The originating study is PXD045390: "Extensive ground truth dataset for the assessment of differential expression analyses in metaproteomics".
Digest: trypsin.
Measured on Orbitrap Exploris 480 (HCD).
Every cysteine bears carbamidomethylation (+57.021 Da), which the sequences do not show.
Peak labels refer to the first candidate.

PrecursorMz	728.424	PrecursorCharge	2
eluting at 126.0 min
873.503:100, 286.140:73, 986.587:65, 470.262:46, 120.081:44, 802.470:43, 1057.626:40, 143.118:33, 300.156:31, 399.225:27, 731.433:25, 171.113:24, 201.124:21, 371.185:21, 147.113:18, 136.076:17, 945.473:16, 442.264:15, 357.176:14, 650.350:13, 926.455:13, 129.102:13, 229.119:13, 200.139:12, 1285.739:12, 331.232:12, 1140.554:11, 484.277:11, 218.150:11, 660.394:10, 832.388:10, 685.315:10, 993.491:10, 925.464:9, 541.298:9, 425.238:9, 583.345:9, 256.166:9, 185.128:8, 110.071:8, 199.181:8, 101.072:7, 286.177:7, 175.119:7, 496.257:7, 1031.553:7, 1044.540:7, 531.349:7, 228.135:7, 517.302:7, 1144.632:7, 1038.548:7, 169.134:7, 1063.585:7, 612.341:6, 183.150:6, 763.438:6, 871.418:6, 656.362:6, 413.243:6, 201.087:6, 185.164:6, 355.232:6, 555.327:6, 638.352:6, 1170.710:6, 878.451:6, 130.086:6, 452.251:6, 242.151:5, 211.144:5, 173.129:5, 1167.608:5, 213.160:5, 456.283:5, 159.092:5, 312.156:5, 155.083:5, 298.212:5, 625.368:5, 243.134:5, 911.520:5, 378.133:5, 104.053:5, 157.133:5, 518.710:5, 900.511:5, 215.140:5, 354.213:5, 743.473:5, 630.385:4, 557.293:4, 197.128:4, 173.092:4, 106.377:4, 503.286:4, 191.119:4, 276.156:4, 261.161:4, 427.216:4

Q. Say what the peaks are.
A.
147.11,y1 +K
218.15,y2 +A
331.23,y3 +L
531.35,y5 +TV
660.39,y6 +E
731.43,y7 +A
802.47,y8 +A
873.50,y9 +A
986.59,y10 +I
1057.63,y11 +A
1170.71,y12 +L
1285.74,y13 +D
171.11,b2 +AV
286.14,b3 +D
399.23,b4 +L
470.26,b5 +A
583.35,b6 +I
129.10,y1-H2O
130.09,y1-NH3
200.14,y2-H2O
201.12,y2-NH3
452.25,b5-H2O
143.12,a2
442.26,a5
157.13,internal LA-CO
173.09,internal AE-CO
185.13,internal LA
185.16,internal VL-CO
201.09,internal AE
213.16,internal VL
229.12,internal DL
256.17,internal AIA
298.21,internal LAI
300.16,internal DLA
413.24,internal DLAI

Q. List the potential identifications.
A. AVDLAIAAAETVLAK
Estimated probability: 99%
Lower-ranked matches: nothing close

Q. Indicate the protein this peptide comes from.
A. ATP synthase subunit b 1 (atpF1, Q1MKS9, Rhizobium johnstonii), residues 125 to 139; it is shared, with other genes numbering 2.